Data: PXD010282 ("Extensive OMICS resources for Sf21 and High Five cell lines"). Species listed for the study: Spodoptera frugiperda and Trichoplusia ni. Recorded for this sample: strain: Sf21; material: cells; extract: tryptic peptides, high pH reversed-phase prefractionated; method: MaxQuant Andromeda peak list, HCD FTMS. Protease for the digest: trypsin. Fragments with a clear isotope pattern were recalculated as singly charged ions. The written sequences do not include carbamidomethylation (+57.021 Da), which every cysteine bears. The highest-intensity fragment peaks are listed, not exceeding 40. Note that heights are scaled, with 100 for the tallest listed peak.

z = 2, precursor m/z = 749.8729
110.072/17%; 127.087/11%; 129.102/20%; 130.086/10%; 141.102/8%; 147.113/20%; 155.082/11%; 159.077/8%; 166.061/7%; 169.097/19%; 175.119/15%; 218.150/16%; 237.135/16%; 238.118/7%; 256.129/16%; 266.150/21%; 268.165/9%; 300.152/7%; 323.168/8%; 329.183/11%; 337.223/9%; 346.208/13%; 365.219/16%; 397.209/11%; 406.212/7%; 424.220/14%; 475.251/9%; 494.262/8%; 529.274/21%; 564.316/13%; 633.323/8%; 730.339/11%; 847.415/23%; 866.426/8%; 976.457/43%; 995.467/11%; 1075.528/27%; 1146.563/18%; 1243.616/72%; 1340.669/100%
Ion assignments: 147.113 = y1, 218.150 = y2, 346.208 = y3, 475.251 = y4, 633.323 = y6, 847.415 = y8, 976.457 = y9, 1075.528 = y10, 1146.563 = y11, 1243.616 = y12, 1340.669 = y13, 159.077 = b2, 256.129 = b3, 424.220 = b5, 866.426 = b9, 129.102 = y1-H2O, 130.086 = y1-NH3, 329.183 = y3-NH3, 730.339 = y7-H2O, 238.118 = b3-H2O, 406.212 = b5-H2O, 127.087 = int(GP-CO), 141.102 = int(PA-CO), 155.082 = int(GP), 169.097 = int(PA), 266.150 = int(PPA), 268.165 = int(PAV), 365.219 = int(PPAV), 397.209 = int(PAVE), 494.262 = int(PPAVE)
What it could be:
1. TGPPAVEVS[+27.9949]SAEQAK, probability 0.85
2. other, probability 0.15
Mods: formylation on S9
Chemical formula: C63H103N17O25
Calculated mass: 1497.7311 Da
Error: +0.1 ppm
Explained intensity: 82%
Backbone bonds with an ion: 11 of 14
Observed mass: 1497.731 Da